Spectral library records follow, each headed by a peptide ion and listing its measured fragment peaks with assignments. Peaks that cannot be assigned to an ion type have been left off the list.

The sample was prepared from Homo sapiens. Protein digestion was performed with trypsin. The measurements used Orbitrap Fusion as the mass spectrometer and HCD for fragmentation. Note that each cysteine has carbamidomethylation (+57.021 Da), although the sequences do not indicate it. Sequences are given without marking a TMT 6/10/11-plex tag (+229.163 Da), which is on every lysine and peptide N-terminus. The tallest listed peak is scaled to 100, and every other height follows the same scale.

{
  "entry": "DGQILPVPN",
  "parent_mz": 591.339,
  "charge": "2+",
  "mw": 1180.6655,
  "moz": [133.06,169.13,197.13,211.14,213.09,230.11,230.17,345.20,402.22,502.28,530.28,615.37,643.36,728.45,756.44,853.49,924.57,952.56],
  "rel_int": [10,8,2,2,16,100,16,4,4,11,50,18,51,7,46,7,3,3],
  "annotation": ["y1","internal PV-CO","internal PV","internal LP","y2-NH3","y2","whole tag","b1","b2","a3","b3","a4","b4","a5","b5","b6","a7","b7"]
}
Confidence in the match: very strong

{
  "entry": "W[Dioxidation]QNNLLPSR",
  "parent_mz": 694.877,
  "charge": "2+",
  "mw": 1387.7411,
  "moz": [157.10,158.09,175.12,185.09,230.17,245.12,262.15,341.19,342.18,359.20,420.24,448.24,455.26,472.29,548.30,576.30,690.34,699.41,776.39,787.35,796.42,804.38,813.46,889.47,900.43,917.47,924.48,941.52,1030.55],
  "rel_int": [6,14,66,16,74,15,7,6,53,48,14,22,8,17,8,16,25,7,16,6,7,100,12,31,6,64,7,18,35],
  "annotation": ["internal PS-CO","y1-NH3","y1","internal PS","whole tag","y2-NH3","y2","y3-H2O","y3-NH3","y3","a1","b1","y4-NH3","y4","a2","b2","b3","y6","a4","b4-NH3","y7-NH3","b4","y7","a5","b5-NH3","b5","y8-NH3","y8","b6"]
}
Confidence in the match: strong

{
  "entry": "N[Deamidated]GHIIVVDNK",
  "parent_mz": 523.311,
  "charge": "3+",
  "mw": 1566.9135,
  "moz": [230.17,270.14,326.68,345.20,376.27,383.22,402.22,490.32,511.28,539.28,605.35,624.37,652.36,765.44,803.48],
  "rel_int": [100,46,23,12,37,8,8,28,15,92,25,6,19,3,13],
  "annotation": ["whole tag","b3++","b4++","b1","y1","b5++","b2","y2","a3","b3","y3","a4","b4","b5","y5"]
}
Confidence in the match: very strong

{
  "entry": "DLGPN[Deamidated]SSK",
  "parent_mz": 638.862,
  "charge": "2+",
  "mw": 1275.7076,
  "moz": [213.08,230.17,300.12,345.20,376.27,381.71,430.29,458.28,463.31,515.30,550.34,629.86,727.38,762.42,814.41,819.44,901.45,932.52],
  "rel_int": [3,100,2,93,26,2,21,27,13,30,57,12,56,28,7,51,5,28],
  "annotation": ["internal PN[Deamidated]","whole tag","internal PN[Deamidated]S","b1","y1","y5++","a2","b2","y2","b3","y3","precursor-H2O++","b5","y5","b6","y6","b7","y7"]
}
Confidence in the match: very strong